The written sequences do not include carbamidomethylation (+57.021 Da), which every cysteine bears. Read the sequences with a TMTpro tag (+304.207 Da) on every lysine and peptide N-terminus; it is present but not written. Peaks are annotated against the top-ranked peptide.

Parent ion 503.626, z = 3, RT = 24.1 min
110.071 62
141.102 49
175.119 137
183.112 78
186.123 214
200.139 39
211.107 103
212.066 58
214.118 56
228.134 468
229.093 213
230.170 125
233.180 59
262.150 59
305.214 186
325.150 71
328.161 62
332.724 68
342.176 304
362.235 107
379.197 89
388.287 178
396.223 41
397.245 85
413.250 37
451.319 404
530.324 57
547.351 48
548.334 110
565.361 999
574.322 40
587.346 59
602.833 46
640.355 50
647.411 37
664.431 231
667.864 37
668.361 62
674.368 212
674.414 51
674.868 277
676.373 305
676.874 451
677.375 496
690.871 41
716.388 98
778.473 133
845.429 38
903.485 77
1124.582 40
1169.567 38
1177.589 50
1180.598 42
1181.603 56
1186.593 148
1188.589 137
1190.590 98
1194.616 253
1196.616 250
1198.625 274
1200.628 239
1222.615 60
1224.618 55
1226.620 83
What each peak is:
175.12  y(1)
305.21  whole tag
332.72  y(3)(2+)
362.24  b(1)
397.25  y(4)(2+)
530.32  b(3)
574.32  y(8)(2+)
587.35  b(4)
647.41  y(3)-17
716.39  b(5)
845.43  b(6)
Assignment: GPAGEEGKR
How sure: 85%
Alternatives: another sequence or form, 15%
Modified residues: only the fixed ones
Chemical formula: C52[13C]14H111N15[15N]4O20
Explained intensity: 10%
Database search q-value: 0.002
Neutral mass: 1507.856 Da
Cleavage: one end was not made by the enzyme

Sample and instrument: Origin (species): Homo sapiens. Proteins were cut into peptides with trypsin. Fragmentation: HCD; instrument: Orbitrap Exploris 480.